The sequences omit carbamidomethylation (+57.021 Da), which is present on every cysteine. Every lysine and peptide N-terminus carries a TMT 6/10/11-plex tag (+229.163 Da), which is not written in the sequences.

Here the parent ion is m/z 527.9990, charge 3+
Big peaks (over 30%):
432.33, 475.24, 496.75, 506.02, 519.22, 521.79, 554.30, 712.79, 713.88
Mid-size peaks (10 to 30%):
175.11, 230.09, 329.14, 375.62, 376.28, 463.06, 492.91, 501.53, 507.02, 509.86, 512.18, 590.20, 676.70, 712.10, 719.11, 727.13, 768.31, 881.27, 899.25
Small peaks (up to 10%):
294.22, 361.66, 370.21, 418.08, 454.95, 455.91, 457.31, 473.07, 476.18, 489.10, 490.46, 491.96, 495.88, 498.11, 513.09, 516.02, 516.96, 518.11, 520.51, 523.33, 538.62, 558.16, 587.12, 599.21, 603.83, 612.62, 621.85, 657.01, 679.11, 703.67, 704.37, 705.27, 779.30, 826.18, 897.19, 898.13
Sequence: KYLEDVK - 98%
Elemental formula: C65[13C]12H127N12[15N]3O19
Calculated monoisotopic mass: 1580.9746 Da
Error: +0.3 ppm
Protein match: Hamartin (Tsc1, Q9EP53)
Species: Mus musculus
Neutral mass: 1580.975 Da
What each peak is: b5++ at 554.30, y2 at 475.24, b4++ at 496.75, prec-H2O+++ at 521.79, b3++ at 432.33, y1 at 376.28, b2++ at 375.62, y3 at 590.20, y4 at 719.11, y2-H2O at 457.31, b6++ at 603.83, b1++ at 294.22, y2 M+1 at 476.18, y6++ at 498.11

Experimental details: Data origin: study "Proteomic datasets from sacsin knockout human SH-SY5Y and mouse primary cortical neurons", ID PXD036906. This one is from Mus musculus. The enzyme used for digestion was trypsin. The spectra were recorded with CID fragmentation. Fragment tolerance: 0.5 m/z.